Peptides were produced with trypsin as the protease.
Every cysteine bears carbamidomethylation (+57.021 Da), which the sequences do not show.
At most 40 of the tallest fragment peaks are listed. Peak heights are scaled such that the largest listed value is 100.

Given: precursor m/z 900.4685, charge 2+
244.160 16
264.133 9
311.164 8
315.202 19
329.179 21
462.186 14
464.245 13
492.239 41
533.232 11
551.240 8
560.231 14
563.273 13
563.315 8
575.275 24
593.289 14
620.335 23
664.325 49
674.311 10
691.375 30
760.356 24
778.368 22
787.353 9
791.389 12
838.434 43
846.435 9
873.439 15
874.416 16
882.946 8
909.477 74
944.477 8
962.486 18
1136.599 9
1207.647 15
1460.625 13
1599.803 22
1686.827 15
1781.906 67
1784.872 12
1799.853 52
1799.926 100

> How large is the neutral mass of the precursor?
1798.922 Da, obtained as 2 × (m/z − 1.00728).

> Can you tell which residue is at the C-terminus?
It is lysine (K).

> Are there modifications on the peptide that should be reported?
No.

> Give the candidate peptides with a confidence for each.
1) LSQYTANIAFAGFTAPK [confident, 99%]

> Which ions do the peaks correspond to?
y2 = 244.160, y3 = 315.202, y5 = 563.315, y6 = 620.335, y7 = 691.375, y8 = 838.434, y9 = 909.477, y11 = 1136.599, y12 = 1207.647, y15 = 1599.803, y16 = 1686.827, b3 = 329.179, b4 = 492.239, b5 = 593.289, b6 = 664.325, b7 = 778.368, b9 = 962.486, b5-H2O = 575.275, b7-H2O = 760.356, b8-H2O = 873.439, b8-NH3 = 874.416, b9-H2O = 944.477, a4 = 464.245, p = 1799.926

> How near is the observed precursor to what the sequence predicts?
The mass error is -1.6 ppm, as the calculated m/z is 900.4700.